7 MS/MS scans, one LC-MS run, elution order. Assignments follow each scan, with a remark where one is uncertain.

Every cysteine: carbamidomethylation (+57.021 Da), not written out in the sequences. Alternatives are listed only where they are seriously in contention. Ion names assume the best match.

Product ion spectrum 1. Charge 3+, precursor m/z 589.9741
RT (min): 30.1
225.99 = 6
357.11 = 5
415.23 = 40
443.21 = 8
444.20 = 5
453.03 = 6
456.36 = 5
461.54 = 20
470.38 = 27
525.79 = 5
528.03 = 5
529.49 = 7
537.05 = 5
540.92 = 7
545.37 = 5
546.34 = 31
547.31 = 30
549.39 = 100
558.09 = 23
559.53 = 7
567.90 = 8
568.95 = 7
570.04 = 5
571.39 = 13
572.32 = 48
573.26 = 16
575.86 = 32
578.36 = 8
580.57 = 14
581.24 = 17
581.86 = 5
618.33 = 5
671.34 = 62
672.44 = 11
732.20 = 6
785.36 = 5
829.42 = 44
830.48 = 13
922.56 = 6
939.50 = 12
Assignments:
549.39 → y11^2+
671.34 → b6
829.42 → y9
415.23 → y9^2+
575.86 → b10^2+
547.31 → y6
470.38 → b8^2+
461.54 → b8-H2O^2+
830.48 → y9 iso1
939.50 → b8
672.44 → b6 iso1
618.33 → y7
Candidate sequences:
  TDRNALPK[Carbamyl]PNAAQSGGK (toss-up, 40%)
  something unlisted (toss-up, 60%)
Measured neutral mass: 1766.900 Da

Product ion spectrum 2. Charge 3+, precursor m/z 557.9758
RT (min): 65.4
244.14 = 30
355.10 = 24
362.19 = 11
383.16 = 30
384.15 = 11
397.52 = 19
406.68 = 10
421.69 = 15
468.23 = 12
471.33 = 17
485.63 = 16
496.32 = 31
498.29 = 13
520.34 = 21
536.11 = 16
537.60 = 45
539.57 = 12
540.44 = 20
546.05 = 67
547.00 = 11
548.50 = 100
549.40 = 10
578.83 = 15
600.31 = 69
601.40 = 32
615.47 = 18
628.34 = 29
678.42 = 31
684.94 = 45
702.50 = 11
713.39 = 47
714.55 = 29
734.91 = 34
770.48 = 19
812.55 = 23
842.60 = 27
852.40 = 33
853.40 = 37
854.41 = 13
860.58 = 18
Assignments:
734.91 → b15^2+
678.42 → b14^2+
812.55 → b8
520.34 → b11-H2O^2+
615.47 → y6
860.58 → y9
498.29 → b5
702.50 → y7
406.68 → b8^2+
Candidate sequences:
  [Carbamyl]-GGQLVRSAGTSAQVLGK (long shot, 35%)
  something unlisted (likely, 65%)
Measured neutral mass: 1670.906 Da

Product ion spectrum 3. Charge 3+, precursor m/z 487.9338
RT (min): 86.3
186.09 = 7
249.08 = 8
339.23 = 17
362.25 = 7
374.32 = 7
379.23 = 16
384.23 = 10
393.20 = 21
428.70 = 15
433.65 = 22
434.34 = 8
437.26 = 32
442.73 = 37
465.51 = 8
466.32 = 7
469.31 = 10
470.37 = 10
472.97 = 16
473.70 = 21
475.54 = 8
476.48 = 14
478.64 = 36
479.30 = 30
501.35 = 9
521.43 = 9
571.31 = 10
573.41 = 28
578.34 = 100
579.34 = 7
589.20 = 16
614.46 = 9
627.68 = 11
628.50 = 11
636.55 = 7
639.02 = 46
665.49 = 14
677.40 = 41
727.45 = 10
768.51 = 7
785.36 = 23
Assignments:
578.34 → y6
639.02 → y12^2+
677.40 → y7
442.73 → b8^2+
437.26 → y9^2+
573.41 → y11^2+
785.36 → b7
393.20 → b7^2+
339.23 → y7^2+
589.20 → b5
384.23 → b7-H2O^2+
571.31 → b5-H2O
521.43 → y5
579.34 → y6 iso1
374.32 → y4
Candidate sequences:
  ANMTK[Carbamyl]PVVGFIGGK (toss-up, 55%)
  [Carbamyl]-ANMTKPVVGFIGGK (long shot, 10%)
  something unlisted (long shot, 35%)
Measured neutral mass: 1460.780 Da

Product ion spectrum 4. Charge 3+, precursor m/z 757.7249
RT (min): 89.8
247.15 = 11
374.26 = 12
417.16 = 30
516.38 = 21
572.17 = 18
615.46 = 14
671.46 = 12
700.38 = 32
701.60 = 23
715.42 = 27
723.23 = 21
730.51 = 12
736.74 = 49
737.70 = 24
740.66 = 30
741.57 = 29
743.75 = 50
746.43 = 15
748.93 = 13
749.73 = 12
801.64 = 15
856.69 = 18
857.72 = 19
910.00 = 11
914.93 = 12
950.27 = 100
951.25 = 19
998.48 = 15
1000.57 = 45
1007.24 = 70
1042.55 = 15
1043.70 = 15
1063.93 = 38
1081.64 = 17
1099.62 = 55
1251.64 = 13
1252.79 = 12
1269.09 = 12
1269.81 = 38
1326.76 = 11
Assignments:
736.74 → b14^2+
700.38 → y6
857.72 → y16^2+
856.69 → y8
1042.55 → y10
374.26 → b3
671.46 → y19^3+ or b6
Candidate sequences:
  [Carbamyl]-SENPSITRDVSGEGVQQALLK (very likely, 85%)
  something unlisted (long shot, 15%)
Modified residues: carbamylation on the N-terminus | Theoretical neutral mass: 2270.1503 Da | Mass error: +1.2 ppm | Protein: ATP-dependent Clp protease ATP-binding subunit ClpX (clpX, P50866) | Measured neutral mass: 2270.153 Da | Residues the ladder does not order: S1-N3, P4-S5, I6-S11, G12-E13, Q16-K21

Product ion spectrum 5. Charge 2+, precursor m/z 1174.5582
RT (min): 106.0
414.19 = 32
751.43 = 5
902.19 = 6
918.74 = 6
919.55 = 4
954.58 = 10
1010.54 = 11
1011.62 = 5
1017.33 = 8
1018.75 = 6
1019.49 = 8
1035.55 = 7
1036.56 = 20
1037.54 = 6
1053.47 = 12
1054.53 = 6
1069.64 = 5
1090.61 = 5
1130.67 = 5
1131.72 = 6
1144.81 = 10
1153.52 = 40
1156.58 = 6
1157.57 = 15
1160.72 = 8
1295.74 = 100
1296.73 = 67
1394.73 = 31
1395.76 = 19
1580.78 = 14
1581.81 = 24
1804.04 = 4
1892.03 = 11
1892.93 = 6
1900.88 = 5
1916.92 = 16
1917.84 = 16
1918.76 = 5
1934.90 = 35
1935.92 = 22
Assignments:
1295.74 → y11
1296.73 → y11 iso1
1934.90 → b16
414.19 → y4
1394.73 → y12
1935.92 → b16 iso1
1036.56 → b9-NH3
1395.76 → y12 iso1
1916.92 → b16-H2O
1580.78 → y14
1053.47 → b9
954.58 → y8
1035.55 → b9-H2O
1054.53 → b9 iso1
1037.54 → b9-NH3 iso1
751.43 → b6-NH3
1069.64 → y9
Candidate sequences:
  [Carbamyl]-TSYNMKGEVPEDYYTIPLGK (long shot, 20%)
  TSYNMK[Carbamyl]GEVPEDYYTIPLGK (long shot, 20%)
  something unlisted (toss-up, 60%)
Measured neutral mass: 2347.102 Da

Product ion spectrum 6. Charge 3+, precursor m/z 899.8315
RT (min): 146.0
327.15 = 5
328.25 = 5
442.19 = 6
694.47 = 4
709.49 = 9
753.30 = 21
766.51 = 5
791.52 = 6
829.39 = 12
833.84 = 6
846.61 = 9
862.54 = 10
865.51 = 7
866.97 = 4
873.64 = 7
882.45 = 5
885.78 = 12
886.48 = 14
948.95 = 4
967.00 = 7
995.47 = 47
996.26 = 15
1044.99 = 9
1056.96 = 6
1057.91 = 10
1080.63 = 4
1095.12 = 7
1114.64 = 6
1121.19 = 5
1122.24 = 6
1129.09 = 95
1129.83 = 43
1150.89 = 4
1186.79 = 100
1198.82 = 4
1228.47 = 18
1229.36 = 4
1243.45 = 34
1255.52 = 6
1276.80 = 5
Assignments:
1129.09 → y21^2+
995.47 → y18^2+
1057.91 → b20^2+
1044.99 → y19^2+
709.49 → b7
873.64 → y8
442.19 → b4
328.25 → y6^2+
766.51 → b8
327.15 → b3
Candidate sequences:
  [Carbamyl]-AVIDPAVGLQGYQAREIAFAINIPK (long shot, 35%)
  something unlisted (likely, 65%)
Measured neutral mass: 2696.473 Da

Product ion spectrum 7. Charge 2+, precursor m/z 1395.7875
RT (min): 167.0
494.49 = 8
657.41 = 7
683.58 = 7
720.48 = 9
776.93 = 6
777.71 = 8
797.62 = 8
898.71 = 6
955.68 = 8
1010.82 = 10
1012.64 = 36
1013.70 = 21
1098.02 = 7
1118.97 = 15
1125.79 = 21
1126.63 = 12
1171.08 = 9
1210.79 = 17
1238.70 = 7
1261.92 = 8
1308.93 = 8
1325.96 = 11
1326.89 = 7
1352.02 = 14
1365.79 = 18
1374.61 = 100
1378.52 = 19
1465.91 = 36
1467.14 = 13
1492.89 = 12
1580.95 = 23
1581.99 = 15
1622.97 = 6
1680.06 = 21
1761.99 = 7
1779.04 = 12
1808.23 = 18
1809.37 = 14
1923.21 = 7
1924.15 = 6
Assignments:
1012.64 → y10
1465.91 → y14
1580.95 → y15
1013.70 → y10 iso1
1680.06 → y16
1125.79 → y11
1808.23 → y17
1210.79 → b11
1581.99 → y15 iso1
1118.97 → y21^2+
1809.37 → y17 iso1
1352.02 → y13
1126.63 → y11 iso1
1779.04 → b16
1325.96 → b12
720.48 → b13^2+
1308.93 → b12-NH3 or y25-H2O^2+
955.68 → y9 or a9
494.49 → y4
1238.70 → y12
657.41 → y5
1923.21 → y18
1326.89 → b12 iso1
1761.99 → b16-NH3
1924.15 → y18 iso1
898.71 → y8
776.93 → b14^2+
Candidate sequences:
  [Carbamyl]-IGVIESLLDKVDNLIIGGGLAYTFVK (likely, 75%)
  something unlisted (long shot, 25%)
Measured neutral mass: 2789.560 Da

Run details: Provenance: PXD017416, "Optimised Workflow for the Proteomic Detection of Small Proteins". The sample derives from Bacillus subtilis subsp. subtilis str. 168. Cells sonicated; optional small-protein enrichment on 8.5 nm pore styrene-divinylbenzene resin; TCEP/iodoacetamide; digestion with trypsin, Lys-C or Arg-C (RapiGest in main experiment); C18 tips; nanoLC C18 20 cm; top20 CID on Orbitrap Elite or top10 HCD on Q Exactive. The peptides come from proteins digested with trypsin. Method used for fragmentation: CID. Fragments were measured at unit resolution, so match them within 0.5 m/z.